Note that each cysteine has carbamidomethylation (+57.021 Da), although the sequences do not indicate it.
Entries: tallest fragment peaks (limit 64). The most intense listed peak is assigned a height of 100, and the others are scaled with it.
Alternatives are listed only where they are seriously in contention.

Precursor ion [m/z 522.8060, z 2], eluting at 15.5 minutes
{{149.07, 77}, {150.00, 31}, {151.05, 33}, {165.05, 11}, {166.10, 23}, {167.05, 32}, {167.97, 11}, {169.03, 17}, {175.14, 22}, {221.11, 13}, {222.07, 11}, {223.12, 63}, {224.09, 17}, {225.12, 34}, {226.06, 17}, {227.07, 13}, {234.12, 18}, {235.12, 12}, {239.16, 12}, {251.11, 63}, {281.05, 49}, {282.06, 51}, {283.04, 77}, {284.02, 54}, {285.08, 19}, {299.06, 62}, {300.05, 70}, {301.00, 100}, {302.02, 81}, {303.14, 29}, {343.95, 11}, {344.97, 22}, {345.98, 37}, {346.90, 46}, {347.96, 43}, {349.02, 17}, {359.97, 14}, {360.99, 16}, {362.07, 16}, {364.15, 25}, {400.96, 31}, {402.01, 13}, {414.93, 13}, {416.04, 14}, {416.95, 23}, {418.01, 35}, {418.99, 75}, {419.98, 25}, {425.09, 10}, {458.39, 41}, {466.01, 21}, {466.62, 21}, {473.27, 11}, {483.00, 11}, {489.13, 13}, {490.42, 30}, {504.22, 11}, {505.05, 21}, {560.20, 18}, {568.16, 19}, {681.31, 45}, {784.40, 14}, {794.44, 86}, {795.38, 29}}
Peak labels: y1 (175.14); a2 (223.12); b2 (251.11); b3 (364.15); y4 (568.16); y5 (681.31); y6 (794.44); y6 13C (795.38)
Match: IHLIQHQR (uncertain, 50%) or LHLIQHQR (uncertain, 50%)
Measured neutral mass: 1043.597 Da

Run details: Sample from Homo sapiens. The sample: run type: fraction series; strain: HCCLM3; material: cultured cells; health: hepatocellular carcinoma; medium: DMEM with 10% fetal bovine serum; extract: whole-cell lysate tryptic peptides, high-pH reversed-phase fractionated; fraction: 5. Protease used: trypsin. How were the spectra acquired? On Q Exactive HF, using HCD. The fragment scans are low resolution (about ±0.5 m/z).